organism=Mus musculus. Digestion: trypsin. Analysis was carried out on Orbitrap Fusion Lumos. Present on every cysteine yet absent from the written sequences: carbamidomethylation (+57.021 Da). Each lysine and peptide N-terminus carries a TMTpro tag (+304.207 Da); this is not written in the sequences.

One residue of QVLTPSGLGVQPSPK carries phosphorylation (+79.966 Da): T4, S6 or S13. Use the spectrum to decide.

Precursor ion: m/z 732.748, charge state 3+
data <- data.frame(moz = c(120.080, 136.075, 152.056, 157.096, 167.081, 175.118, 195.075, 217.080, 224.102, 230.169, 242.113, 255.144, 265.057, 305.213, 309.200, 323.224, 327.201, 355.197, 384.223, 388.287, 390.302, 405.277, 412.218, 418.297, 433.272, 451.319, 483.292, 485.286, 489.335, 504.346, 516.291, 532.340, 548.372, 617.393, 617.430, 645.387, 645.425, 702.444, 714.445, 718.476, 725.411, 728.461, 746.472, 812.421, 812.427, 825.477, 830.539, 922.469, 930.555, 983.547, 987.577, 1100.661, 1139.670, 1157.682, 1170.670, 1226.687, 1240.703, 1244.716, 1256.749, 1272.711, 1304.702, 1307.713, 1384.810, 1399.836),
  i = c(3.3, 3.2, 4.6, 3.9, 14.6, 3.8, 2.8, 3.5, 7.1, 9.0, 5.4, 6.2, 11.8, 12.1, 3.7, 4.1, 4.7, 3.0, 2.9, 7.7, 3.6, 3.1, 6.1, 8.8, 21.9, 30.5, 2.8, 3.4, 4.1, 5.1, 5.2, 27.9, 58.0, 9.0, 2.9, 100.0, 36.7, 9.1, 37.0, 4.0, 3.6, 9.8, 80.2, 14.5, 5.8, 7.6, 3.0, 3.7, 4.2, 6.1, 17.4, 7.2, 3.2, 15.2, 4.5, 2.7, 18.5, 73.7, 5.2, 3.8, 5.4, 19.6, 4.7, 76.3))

What is seen for y4 at 812.421, b7 at 987.577 and b9 at 1157.682 fits S13 and does not fit S6. On the basis of b4 at 746.472, b7 at 987.577 and b9 at 1157.682, the site that fits is S13, not T4. The location is S13: QVLTPSGLGVQPS[Phospho]PK.

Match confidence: 99%
Peaks accounted for:
ion	m/z
int. GV	157.096
int. PSG-H2O	224.102
int. PSG	242.113
int. PS[Phospho]	265.057
whole tag	305.213
y3-H3PO4++	309.200
int. GLGV	327.201
int. PSGL	355.197
a1	405.277
int. PSGLG	412.218
b1	433.272
y1	451.319
a2	504.346
b2	532.340
y2	548.372
y3-H3PO4	617.393
a3	617.430
b3	645.425
y4-H3PO4	714.445
a4	718.476
b4-H2O	728.461
b4	746.472
y4	812.421
y5-H2O	922.469
b6	930.555
b7	987.577
b8	1100.661
b9-H2O	1139.670
b9	1157.682
b10	1256.749
b11	1384.810